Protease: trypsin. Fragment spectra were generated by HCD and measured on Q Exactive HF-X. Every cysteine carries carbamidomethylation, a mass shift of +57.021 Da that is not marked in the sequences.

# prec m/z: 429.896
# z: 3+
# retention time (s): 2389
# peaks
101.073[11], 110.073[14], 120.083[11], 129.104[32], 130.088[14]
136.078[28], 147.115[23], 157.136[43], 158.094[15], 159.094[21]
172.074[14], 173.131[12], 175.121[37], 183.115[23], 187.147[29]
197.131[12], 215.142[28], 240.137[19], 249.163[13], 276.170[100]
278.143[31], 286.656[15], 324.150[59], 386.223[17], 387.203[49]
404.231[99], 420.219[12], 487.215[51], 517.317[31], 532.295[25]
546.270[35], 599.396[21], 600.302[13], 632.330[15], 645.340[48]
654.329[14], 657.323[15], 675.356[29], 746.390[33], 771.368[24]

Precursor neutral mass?
1286.666 Da = 3 × (m/z − 1.00728).

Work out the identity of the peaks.
175.121 y1 | 276.170 y2 | 404.231 y3 | 517.317 y4 | 324.150 b2 | 487.215 b3 | 600.302 b4 | 657.323 b5 | 771.368 b6 | 158.094 y1-NH3 | 386.223 y3-H2O | 387.203 y3-NH3 | 172.074 internal GN | 101.073 imm Q | 110.073 imm H | 136.078 imm Y | 159.094 imm W

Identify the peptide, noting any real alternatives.
1) WHYIGNLQTR (98%)

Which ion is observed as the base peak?
At m/z 276.170 the ion is y2, which denotes the last 2 residues (TR), charge 1+.

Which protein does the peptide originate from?
Pyridoxal phosphate homeostasis protein (MX635_06430, A0AAW8RD38, Carnobacterium divergens), residues 75 to 84 (not unique: other genes encoding it, 1).

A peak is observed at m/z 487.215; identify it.
m/z 487.215: b3, the first 3 residues (WHY), charge 1+.

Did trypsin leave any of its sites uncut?
Missed cleavages: none.